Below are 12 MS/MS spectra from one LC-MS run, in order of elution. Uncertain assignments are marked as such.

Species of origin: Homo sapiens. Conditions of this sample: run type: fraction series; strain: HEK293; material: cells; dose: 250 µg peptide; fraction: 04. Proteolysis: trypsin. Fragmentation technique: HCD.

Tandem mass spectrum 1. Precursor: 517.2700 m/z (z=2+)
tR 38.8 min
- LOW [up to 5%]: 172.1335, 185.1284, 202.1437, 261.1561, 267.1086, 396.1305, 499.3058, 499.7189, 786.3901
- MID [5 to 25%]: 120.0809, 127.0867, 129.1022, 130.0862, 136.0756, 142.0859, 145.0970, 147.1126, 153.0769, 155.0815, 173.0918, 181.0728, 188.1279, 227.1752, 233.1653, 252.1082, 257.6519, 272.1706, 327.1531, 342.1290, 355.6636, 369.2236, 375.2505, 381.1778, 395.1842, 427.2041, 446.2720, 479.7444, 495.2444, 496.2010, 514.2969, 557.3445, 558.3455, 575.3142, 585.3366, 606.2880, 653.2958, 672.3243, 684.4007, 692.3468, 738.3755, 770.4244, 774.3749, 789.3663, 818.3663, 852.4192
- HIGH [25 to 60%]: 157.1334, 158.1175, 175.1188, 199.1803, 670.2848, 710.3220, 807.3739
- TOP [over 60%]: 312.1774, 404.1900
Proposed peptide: LLPGPEN(+0.98)HR
Confidence: fairly high, 90%
Competing matches: none close
Elemental formula: C45H72N14O14; Precursor neutral mass: 1032.525 Da
Assignments: 127.0867 [int PG-CO]; 155.0815 [int PG]; 175.1188 [y1]; 199.1803 [a2]; 227.1752 [b2]; 312.1774 [y2]; 327.1531 [y5++]; 342.1290 [int PEN(+0.98)]; 355.6636 [y6++]; 381.1778 [int PGPE]; 395.1842 [y7-H2O++]; 404.1900 [y7++]; 427.2041 [y3]; 496.2010 [int PGPEN(+0.98)]; 653.2958 [y5]; 710.3220 [y6]; 789.3663 [y7-H2O]; 807.3739 [y7]

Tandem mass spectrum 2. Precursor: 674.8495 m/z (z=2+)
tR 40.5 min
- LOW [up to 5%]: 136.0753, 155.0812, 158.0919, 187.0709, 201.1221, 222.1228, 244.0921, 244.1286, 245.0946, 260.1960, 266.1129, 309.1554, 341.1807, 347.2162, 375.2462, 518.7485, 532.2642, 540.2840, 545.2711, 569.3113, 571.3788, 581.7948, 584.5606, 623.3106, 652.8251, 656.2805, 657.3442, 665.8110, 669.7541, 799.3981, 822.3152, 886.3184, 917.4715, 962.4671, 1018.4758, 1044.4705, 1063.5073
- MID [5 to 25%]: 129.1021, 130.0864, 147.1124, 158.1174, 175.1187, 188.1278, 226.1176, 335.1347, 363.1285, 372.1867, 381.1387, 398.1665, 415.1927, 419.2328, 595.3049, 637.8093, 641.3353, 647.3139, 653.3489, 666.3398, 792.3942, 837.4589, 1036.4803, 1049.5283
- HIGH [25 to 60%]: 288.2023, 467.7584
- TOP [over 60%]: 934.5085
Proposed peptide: (+43.01)-KQDPPVTHDLR
Confidence: high, 99%
Competing matches: none close
Elemental formula: C57H93N19O19; Precursor neutral mass: 1347.684 Da
Assignments: 158.0919 [y1-NH3]; 175.1187 [y1]; 201.1221 [int VT]; 244.0921 [int QD]; 288.2023 [y2]; 398.1665 [b3-NH3]; 415.1927 [b3]; 419.2328 [y7++]; 467.7584 [y8++]; 540.2840 [y4]; 641.3353 [y5]; 647.3139 [int PPVTHD]; 666.3398 [prec-NH3++]; 792.3942 [b7-NH3]; 837.4589 [y7]; 934.5085 [y8]; 1044.4705 [b9-NH3]; 1049.5283 [y9]

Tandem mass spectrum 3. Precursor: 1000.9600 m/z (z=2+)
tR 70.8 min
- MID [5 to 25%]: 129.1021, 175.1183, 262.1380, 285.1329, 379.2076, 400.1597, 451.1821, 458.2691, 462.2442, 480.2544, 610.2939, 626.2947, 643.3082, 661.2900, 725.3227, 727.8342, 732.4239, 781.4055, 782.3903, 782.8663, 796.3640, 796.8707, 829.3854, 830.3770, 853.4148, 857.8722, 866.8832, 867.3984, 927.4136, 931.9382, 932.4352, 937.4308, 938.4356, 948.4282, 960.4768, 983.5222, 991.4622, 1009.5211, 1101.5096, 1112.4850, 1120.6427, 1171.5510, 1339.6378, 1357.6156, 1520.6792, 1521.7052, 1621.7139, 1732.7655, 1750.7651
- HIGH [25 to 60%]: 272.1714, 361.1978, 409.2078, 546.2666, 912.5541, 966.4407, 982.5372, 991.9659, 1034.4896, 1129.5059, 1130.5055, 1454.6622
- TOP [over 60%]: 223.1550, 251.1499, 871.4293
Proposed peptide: HLQTYGEHYPLDHFDK selected as M+1
Confidence: fairly high, 90%
Competing matches: none close
Elemental formula: C92H126N24O27; Precursor neutral mass: 1999.905 Da (M+1 peak)
Assignments: 129.1021 [y1-H2O]; 223.1550 [a2]; 251.1499 [b2]; 262.1380 [y2]; 285.1329 [int HF]; 361.1978 [b3-H2O]; 379.2076 [b3]; 400.1597 [int DHF]; 409.2078 [y3]; 451.1821 [int TYGE]; 462.2442 [b4-H2O]; 480.2544 [b4]; 546.2666 [y4]; 610.2939 [int PLDHF]; 626.2947 [b5-NH3]; 661.2900 [y5]; 725.3227 [int PLDHFD]; 727.8342 [b12++]; 796.3640 [b13++]; 796.8707 [b13++ 13C]; 829.3854 [b7]; 853.4148 [y7-H2O]; 866.8832 [y14-NH3++]; 871.4293 [y7]; 927.4136 [b15++]; 931.9382 [y15++]; 932.4352 [y15++ 13C]; 948.4282 [b8-H2O]; 966.4407 [b8]; 991.4622 [prec-H2O++]; 991.9659 [prec-H2O++ 13C]; 1034.4896 [y8]; 1101.5096 [a9]; 1112.4850 [b9-NH3]; 1129.5059 [b9]; 1130.5055 [b9 13C]; 1171.5510 [y9]; 1339.6378 [b11]; 1357.6156 [y11]; 1454.6622 [b12]; 1520.6792 [y12]; 1621.7139 [y13]; 1732.7655 [y14-NH3]

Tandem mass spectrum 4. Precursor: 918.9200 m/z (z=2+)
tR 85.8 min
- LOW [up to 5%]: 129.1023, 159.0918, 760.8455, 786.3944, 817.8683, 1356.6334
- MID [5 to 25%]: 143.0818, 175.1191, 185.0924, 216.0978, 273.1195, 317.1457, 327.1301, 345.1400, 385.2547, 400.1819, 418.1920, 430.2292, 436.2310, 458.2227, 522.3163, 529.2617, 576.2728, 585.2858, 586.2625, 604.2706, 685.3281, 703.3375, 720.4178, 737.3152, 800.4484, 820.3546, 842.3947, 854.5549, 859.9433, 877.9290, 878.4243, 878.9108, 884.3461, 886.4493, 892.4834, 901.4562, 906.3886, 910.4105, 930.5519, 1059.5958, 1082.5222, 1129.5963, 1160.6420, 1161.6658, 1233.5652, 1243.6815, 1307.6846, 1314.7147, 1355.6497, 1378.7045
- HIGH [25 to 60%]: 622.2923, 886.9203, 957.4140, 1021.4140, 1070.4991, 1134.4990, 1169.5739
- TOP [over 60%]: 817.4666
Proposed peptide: TTNTWVLHM(+15.99)DGENFR
Confidence: high, 99%
Competing matches: none close
Elemental formula: C79H117N23O26S; Precursor neutral mass: 1835.825 Da
Assignments: 159.0918 [W immonium]; 175.1191 [y1]; 185.0924 [b2-H2O]; 317.1457 [b3]; 400.1819 [b4-H2O]; 418.1920 [b4]; 436.2310 [y3]; 576.2728 [a5]; 586.2625 [b5-H2O]; 604.2706 [b5]; 622.2923 [y5]; 685.3281 [b6-H2O]; 703.3375 [b6]; 737.3152 [y6]; 760.8455 [y12++]; 817.8683 [y13++]; 820.3546 [y7-CH4SO]; 884.3461 [y7]; 886.9203 [prec-CH4SO++]; 910.4105 [prec-NH3++]; 957.4140 [y8-CH4SO]; 1021.4140 [y8]; 1070.4991 [y9-CH4SO]; 1134.4990 [y9]; 1169.5739 [y10-CH4SO]; 1233.5652 [y10]; 1355.6497 [y11-CH4SO]

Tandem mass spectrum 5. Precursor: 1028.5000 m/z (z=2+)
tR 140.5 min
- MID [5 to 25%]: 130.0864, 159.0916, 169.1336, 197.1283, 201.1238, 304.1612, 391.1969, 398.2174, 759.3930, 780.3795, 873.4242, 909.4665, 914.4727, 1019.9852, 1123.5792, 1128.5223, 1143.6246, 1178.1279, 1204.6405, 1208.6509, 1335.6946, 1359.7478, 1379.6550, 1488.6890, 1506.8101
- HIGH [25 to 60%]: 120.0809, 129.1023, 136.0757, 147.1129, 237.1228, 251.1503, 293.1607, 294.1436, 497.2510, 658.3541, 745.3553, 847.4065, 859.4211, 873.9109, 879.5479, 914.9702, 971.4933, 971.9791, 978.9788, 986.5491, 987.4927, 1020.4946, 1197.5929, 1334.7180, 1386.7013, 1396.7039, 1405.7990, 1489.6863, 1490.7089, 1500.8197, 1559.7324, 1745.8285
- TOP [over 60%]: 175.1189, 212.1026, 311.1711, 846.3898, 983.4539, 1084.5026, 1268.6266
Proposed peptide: NPVWYQALTHGLNEEQ(+0.98)R
Confidence: fairly high, 85%
Competing matches: none close
Elemental formula: C91H134N26O29; Precursor neutral mass: 2054.985 Da
Assignments: 136.0757 [Y immonium]; 159.0916 [W immonium]; 169.1336 [int PV-CO]; 175.1189 [y1]; 197.1283 [int PV]; 212.1026 [b2]; 293.1607 [b3-H2O]; 294.1436 [b3-NH3]; 304.1612 [y2]; 311.1711 [b3]; 497.2510 [b4]; 780.3795 [y13++]; 846.3898 [y7]; 859.4211 [b7]; 873.4242 [y14++]; 983.4539 [y8]; 1019.9852 [prec-NH3++]; 1020.4946 [prec-NH3++ 13C]; 1084.5026 [y9]; 1197.5929 [y10]; 1268.6266 [y11]; 1379.6550 [y12-NH3]; 1396.7039 [y12]; 1559.7324 [y13]; 1745.8285 [y14]

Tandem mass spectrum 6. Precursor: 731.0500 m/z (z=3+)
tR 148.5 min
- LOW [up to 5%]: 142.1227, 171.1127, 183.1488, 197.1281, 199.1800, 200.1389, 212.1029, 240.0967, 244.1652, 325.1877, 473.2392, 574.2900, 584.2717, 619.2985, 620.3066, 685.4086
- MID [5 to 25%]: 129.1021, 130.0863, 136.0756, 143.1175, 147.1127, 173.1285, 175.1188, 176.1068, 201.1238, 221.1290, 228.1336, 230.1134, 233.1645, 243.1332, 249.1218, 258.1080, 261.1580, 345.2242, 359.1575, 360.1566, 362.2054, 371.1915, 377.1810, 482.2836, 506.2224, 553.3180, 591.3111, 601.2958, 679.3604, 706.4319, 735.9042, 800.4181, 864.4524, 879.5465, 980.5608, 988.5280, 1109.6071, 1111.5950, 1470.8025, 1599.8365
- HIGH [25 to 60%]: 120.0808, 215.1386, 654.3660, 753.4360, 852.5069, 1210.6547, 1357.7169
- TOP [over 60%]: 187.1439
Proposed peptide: TIFTQEIFTEQVVTAHAVR selected as M+1
Confidence: fairly high, 90%
Competing matches: none close
Elemental formula: C99H156N26O30; Precursor neutral mass: 2190.128 Da (M+1 peak)
Assignments: 120.0808 [F immonium]; 143.1175 [int AV-CO]; 171.1127 [int AV]; 173.1285 [int VT-CO]; 175.1188 [y1]; 187.1439 [a2]; 197.1281 [b2-H2O]; 200.1389 [int QV-CO]; 201.1238 [int VT]; 212.1029 [int TQ-H2O]; 215.1386 [b2]; 221.1290 [int FT-CO]; 228.1336 [int QV]; 230.1134 [int TQ]; 233.1645 [int IF-CO]; 240.0967 [int QE-H2O]; 243.1332 [int EI]; 249.1218 [int FT]; 258.1080 [int QE]; 261.1580 [int IF]; 345.2242 [y3]; 359.1575 [int TQE]; 362.2054 [b3]; 371.1915 [int QEI]; 377.1810 [int FTQ]; 482.2836 [y4]; 506.2224 [int FTQE]; 553.3180 [y5]; 574.2900 [b5-NH3]; 591.3111 [b5]; 654.3660 [y6]; 679.3604 [y12++]; 735.9042 [y13++]; 753.4360 [y7]; 800.4181 [y14++]; 852.5069 [y8]; 864.4524 [y15++]; 980.5608 [y9]; 1109.6071 [y10]; 1210.6547 [y11]; 1357.7169 [y12]; 1470.8025 [y13]; 1599.8365 [y14]

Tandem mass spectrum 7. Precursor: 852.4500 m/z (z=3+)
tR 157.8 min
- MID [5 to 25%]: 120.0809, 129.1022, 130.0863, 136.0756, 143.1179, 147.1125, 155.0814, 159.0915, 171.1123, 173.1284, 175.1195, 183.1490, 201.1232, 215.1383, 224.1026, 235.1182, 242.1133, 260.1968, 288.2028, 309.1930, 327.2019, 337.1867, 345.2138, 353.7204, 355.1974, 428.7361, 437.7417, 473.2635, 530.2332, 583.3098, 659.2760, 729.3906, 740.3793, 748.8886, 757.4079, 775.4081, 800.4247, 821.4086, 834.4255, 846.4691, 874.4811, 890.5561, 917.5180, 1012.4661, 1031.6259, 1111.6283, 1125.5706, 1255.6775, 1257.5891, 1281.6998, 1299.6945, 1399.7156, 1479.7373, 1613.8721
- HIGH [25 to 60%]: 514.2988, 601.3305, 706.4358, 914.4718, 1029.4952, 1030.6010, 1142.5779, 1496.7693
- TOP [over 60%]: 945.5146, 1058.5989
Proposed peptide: GRPYTLSVALPGSILDNAQSPELR selected as M+1
Confidence: fairly high, 90%
Competing matches: none close
Elemental formula: C112H184N32O36; Precursor neutral mass: 2554.328 Da (M+1 peak)
Assignments: 136.0756 [Y immonium]; 143.1179 [int VA-CO]; 155.0814 [int PG]; 171.1123 [int VA]; 173.1284 [int LS-CO]; 175.1195 [y1]; 201.1232 [int LS]; 215.1383 [int TL]; 224.1026 [int PGS-H2O]; 242.1133 [int PGS]; 288.2028 [y2]; 355.1974 [int LPGS]; 428.7361 [b8-H2O++]; 437.7417 [b8++]; 473.2635 [b9++]; 514.2988 [y4]; 583.3098 [int PGSILD]; 601.3305 [y5]; 729.3906 [y6]; 740.3793 [y14-NH3++]; 748.8886 [y14++]; 775.4081 [b7]; 800.4247 [y7]; 874.4811 [b8]; 914.4718 [y8]; 917.5180 [a9]; 945.5146 [b9]; 1012.4661 [y9-NH3]; 1029.4952 [y9]; 1030.6010 [a10]; 1058.5989 [b10]; 1142.5779 [y10]; 1281.6998 [b13-H2O]; 1299.6945 [b13]; 1399.7156 [y13]; 1479.7373 [y14-NH3]; 1496.7693 [y14]

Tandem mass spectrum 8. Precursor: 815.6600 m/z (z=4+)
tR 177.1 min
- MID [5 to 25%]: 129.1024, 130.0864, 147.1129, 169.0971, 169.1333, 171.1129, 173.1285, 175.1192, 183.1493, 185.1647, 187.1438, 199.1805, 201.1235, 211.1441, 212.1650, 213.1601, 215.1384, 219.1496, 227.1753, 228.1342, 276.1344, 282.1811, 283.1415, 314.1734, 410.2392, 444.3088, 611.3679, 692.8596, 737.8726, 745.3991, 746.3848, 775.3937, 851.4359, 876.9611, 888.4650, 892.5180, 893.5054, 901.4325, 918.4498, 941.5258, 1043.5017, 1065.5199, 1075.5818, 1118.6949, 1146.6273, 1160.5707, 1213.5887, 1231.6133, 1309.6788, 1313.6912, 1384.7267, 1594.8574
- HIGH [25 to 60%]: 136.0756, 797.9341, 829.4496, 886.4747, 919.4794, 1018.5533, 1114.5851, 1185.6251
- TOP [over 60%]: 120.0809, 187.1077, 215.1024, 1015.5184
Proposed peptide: DVVFNYLHATAFQ(+0.98)GTPLAQAVEGPSENVRK
Confidence: medium, 75%
Competing matches: DVVFNYLHATAFQGTPLAQAVEGPSENVRK selected as M+1 - very low, 20%
The 1 Da shift has two readings: isotope or deamidation.
Precursor neutral mass: 3258.611 Da
Assignments (top candidate): 120.0809 [F immonium]; 129.1024 [y1-H2O]; 130.0864 [y1-NH3]; 136.0756 [Y immonium]; 147.1129 [y1]; 171.1129 [int AV]; 183.1493 [int PL-CO]; 187.1077 [a2]; 211.1441 [int PL]; 215.1024 [b2]; 282.1811 [int PLA]; 314.1734 [b3]; 410.2392 [int PLAQ]; 692.8596 [y13++]; 797.9341 [y15++]; 829.4496 [y7]; 851.4359 [b7]; 876.9611 [y17++]; 886.4747 [y8]; 1015.5184 [y9]; 1114.5851 [y10]; 1160.5707 [b10]; 1185.6251 [y11]; 1213.5887 [b11-H2O]; 1231.6133 [b11]; 1313.6912 [y12]; 1384.7267 [y13]; 1594.8574 [y15]

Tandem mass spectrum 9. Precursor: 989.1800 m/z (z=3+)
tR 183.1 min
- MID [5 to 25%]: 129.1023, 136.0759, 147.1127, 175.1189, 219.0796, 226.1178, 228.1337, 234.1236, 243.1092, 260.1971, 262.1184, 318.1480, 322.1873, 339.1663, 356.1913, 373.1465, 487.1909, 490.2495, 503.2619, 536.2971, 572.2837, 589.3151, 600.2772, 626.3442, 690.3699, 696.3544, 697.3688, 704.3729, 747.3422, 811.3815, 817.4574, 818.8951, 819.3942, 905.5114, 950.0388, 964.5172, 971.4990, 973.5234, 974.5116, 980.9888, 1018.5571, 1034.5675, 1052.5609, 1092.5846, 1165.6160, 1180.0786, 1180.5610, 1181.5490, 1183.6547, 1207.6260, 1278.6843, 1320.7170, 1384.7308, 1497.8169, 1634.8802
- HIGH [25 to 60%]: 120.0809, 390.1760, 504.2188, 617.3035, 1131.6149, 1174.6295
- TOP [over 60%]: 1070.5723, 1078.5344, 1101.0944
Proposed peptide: NFQNIFPPSATLHLSNIPPSVTVDDLK selected as M+1
Confidence: fairly high, 90%
Competing matches: none close
Elemental formula: C135H210N34O41; Precursor neutral mass: 2964.518 Da (M+1 peak)
Assignments: 120.0809 [F immonium]; 129.1023 [y1-H2O]; 147.1127 [y1]; 228.1337 [int NI]; 234.1236 [a2]; 243.1092 [int QN]; 260.1971 [y2]; 262.1184 [b2]; 356.1913 [int QNI]; 373.1465 [b3-NH3]; 390.1760 [b3]; 487.1909 [b4-NH3]; 490.2495 [y4]; 503.2619 [int FQNI]; 504.2188 [b4]; 589.3151 [y5]; 600.2772 [b5-NH3]; 617.3035 [b5]; 690.3699 [y6]; 747.3422 [b6-NH3]; 973.5234 [y9]; 1052.5609 [y20++]; 1070.5723 [y10]; 1092.5846 [y21-NH3++]; 1101.0944 [y21++]; 1165.6160 [y22-H2O++]; 1174.6295 [y22++]; 1183.6547 [y11]; 1384.7308 [y13]; 1497.8169 [y14]; 1634.8802 [y15]

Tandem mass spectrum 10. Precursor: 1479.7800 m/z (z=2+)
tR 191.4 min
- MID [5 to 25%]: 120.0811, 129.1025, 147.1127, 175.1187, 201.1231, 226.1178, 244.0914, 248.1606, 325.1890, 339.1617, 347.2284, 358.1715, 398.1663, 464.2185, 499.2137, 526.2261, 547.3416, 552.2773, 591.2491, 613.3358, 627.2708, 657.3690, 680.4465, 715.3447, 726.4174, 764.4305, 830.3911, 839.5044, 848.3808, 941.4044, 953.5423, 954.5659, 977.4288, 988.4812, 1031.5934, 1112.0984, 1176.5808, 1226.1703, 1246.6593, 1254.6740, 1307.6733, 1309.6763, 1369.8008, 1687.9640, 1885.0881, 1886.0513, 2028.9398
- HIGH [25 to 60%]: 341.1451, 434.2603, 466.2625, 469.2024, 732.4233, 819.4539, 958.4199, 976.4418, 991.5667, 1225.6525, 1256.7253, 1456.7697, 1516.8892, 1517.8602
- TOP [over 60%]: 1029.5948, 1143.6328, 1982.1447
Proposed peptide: YSVTGPGADQPPTGIFIINPISGQLSVTK selected as M+1
Confidence: fairly high, 90%
Competing matches: none close
Elemental formula: C134H213N33O42; Precursor neutral mass: 2957.545 Da (M+1 peak)
Assignments: 120.0811 [F immonium]; 129.1025 [y1-H2O]; 147.1127 [y1]; 201.1231 [int VT]; 226.1178 [int QP]; 244.0914 [int DQ]; 248.1606 [y2]; 325.1890 [int INP]; 341.1451 [int DQP]; 347.2284 [y3]; 434.2603 [y4]; 466.2625 [int PPTGI]; 469.2024 [int PGADQ]; 547.3416 [y5]; 613.3358 [int PPTGIF]; 715.3447 [b8-H2O]; 732.4233 [y7]; 819.4539 [y8]; 848.3808 [b9]; 958.4199 [b10-H2O]; 976.4418 [b10]; 991.5667 [y19++]; 1029.5948 [y10]; 1143.6328 [y11]; 1225.6525 [y24++]; 1256.7253 [y12]; 1369.8008 [y13]; 1516.8892 [y14]; 1885.0881 [y18]; 1982.1447 [y19]

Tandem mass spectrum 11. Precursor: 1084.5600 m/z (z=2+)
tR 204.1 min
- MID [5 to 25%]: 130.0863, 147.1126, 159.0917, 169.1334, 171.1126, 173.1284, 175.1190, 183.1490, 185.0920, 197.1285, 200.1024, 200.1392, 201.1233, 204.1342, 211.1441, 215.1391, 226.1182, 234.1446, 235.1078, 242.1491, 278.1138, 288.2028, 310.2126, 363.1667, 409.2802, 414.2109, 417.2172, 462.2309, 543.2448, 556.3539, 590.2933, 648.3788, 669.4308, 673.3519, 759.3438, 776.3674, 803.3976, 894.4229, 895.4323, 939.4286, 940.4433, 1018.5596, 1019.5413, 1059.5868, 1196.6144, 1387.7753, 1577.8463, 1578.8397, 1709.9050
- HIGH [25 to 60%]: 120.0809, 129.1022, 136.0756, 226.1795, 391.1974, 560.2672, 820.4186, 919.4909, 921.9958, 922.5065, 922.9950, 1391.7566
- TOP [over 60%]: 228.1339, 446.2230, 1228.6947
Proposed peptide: LNYAQWYPIVVFLNPDSK selected as M+1
Confidence: fairly high, 90%
Competing matches: none close
Elemental formula: C105H151N23O27; Precursor neutral mass: 2167.105 Da (M+1 peak)
Assignments: 120.0809 [F immonium]; 129.1022 [y1-H2O]; 130.0863 [y1-NH3]; 136.0756 [Y immonium]; 147.1126 [y1]; 159.0917 [W immonium]; 183.1490 [int PI-CO]; 200.1024 [int AQ]; 200.1392 [a2]; 211.1441 [int PI]; 228.1339 [b2]; 234.1446 [y2]; 235.1078 [int YA]; 278.1138 [int NY]; 310.2126 [int PIV]; 363.1667 [int YAQ]; 391.1974 [b3]; 409.2802 [int PIVV]; 446.2230 [y4]; 462.2309 [b4]; 543.2448 [y5-NH3]; 560.2672 [y5]; 590.2933 [b5]; 669.4308 [int PIVVFL]; 673.3519 [y6]; 759.3438 [b6-NH3]; 776.3674 [b6]; 803.3976 [y7-NH3]; 820.4186 [y7]; 919.4909 [y8]; 939.4286 [b7]; 1018.5596 [y9]; 1228.6947 [y11]; 1391.7566 [y12]; 1577.8463 [y13]; 1578.8397 [y13 13C]

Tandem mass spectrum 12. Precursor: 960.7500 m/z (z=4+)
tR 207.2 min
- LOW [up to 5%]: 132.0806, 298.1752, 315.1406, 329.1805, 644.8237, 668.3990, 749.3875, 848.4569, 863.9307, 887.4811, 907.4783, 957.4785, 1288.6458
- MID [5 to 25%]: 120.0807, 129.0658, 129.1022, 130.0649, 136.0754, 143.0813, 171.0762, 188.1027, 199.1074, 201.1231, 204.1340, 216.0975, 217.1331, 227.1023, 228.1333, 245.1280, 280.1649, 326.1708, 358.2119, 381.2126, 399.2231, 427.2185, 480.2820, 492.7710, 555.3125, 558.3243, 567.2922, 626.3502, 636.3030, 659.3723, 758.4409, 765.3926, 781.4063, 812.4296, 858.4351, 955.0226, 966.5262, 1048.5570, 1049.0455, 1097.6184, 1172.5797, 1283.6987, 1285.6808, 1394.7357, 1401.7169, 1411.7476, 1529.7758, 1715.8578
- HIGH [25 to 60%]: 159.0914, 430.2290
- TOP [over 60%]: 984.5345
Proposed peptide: NTPFLYDLVMTHALQWPSLTVQWLPEVTKPEGK selected as M+1
Confidence: fairly high, 90%
Competing matches: none close
Elemental formula: C180H272N42O49S; Precursor neutral mass: 3838.971 Da (M+1 peak)
Assignments: 120.0807 [F immonium]; 129.1022 [y1-H2O]; 136.0754 [Y immonium]; 159.0914 [W immonium]; 188.1027 [a2]; 199.1074 [int TP]; 201.1231 [int SL]; 204.1340 [y2]; 216.0975 [b2]; 217.1331 [int PF-CO]; 227.1023 [int PE]; 228.1333 [int VQ]; 245.1280 [int PF]; 280.1649 [int PSL-H2O]; 298.1752 [int PSL]; 326.1708 [int PEV]; 329.1805 [int TVQ]; 358.2119 [int PFL]; 399.2231 [int PSLT]; 427.2185 [int PEVT]; 430.2290 [y4]; 492.7710 [y9++]; 555.3125 [int PEVTK]; 558.3243 [y5]; 626.3502 [int PSLTVQ]; 636.3030 [int PFLYD]; 659.3723 [y6]; 749.3875 [int PFLYDL]; 758.4409 [y7]; 863.9307 [b15-H2O++]; 887.4811 [y8]; 955.0226 [y17++]; 966.5262 [y9-H2O]; 984.5345 [y9]; 1097.6184 [y10]; 1283.6987 [y11]; 1394.7357 [y12-NH3]; 1411.7476 [y12]